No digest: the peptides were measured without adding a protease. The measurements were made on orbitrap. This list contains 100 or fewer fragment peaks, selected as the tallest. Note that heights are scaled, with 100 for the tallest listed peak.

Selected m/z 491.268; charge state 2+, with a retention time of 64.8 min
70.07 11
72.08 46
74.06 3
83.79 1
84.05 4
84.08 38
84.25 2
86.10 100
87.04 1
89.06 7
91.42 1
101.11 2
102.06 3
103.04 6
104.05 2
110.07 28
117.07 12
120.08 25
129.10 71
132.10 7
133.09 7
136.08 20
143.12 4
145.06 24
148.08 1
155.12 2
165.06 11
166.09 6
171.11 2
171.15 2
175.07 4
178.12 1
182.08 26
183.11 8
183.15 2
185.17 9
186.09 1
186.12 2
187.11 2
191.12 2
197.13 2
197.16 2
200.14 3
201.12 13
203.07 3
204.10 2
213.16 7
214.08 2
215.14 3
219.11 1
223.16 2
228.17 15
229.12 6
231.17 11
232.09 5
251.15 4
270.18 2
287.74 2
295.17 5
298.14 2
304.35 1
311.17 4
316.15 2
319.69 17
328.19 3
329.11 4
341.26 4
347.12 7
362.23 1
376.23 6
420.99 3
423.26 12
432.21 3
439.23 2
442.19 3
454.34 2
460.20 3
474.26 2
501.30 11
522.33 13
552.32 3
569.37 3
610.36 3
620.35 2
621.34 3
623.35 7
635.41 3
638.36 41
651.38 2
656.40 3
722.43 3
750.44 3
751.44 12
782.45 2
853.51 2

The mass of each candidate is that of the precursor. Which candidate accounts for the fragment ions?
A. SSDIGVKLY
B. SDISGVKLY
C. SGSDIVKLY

Answer: C, SGSDIVKLY.

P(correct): 99%
Explained peaks:
182.08,y1
295.17,y2
423.26,y3
522.33,y4
750.44,y6
145.06,b2
232.09,b3
347.12,b4
460.20,b5
439.23,y8-17^2
214.08,b3-18
329.11,b4-18
442.19,b5-18
782.45,b8-18
117.07,a2
204.10,a3
432.21,a5
298.14,int. SDI-18
316.15,int. SDI
341.26,int. IVK
454.34,int. IVKL
72.08,imm V
84.08,imm K-17
86.10,imm L/I
101.11,imm K
136.08,imm Y